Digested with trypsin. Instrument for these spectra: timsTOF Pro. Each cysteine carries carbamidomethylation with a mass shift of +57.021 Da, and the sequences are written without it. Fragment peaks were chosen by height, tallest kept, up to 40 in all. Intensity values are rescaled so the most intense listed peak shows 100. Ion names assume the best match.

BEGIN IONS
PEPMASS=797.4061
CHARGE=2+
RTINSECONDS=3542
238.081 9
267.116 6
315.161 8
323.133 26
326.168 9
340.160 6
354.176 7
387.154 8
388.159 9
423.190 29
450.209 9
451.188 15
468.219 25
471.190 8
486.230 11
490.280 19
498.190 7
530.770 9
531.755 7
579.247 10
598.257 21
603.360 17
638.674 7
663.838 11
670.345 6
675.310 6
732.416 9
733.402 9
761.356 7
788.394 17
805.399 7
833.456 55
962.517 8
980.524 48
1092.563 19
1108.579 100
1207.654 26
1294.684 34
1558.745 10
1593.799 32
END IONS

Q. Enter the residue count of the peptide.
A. Length: 15 residues.

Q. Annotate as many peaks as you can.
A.
m/z 490.280: y4
m/z 603.360: y5 +I
m/z 732.416: y6 +E
m/z 833.456: y7 +T
m/z 980.524: y8 +F
m/z 1108.579: y9 +Q
m/z 1207.654: y10 +V
m/z 1294.684: y11 +S
m/z 486.230: b6
m/z 761.356: b8 +QF
m/z 962.517: y8-H2O
m/z 468.219: b6-H2O
m/z 788.394: parent-H2O++
m/z 1593.799: parent

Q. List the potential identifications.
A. GGGQSVQFTEIETLK
How sure: high

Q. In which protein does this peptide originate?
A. Kinesin-like protein (KIF23, A5D7N6), residues 878 to 892.

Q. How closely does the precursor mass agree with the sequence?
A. Error in ppm: -4.4 (calculated m/z 797.4096).

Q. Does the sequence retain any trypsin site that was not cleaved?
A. None.

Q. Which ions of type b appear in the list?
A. b6 and b8.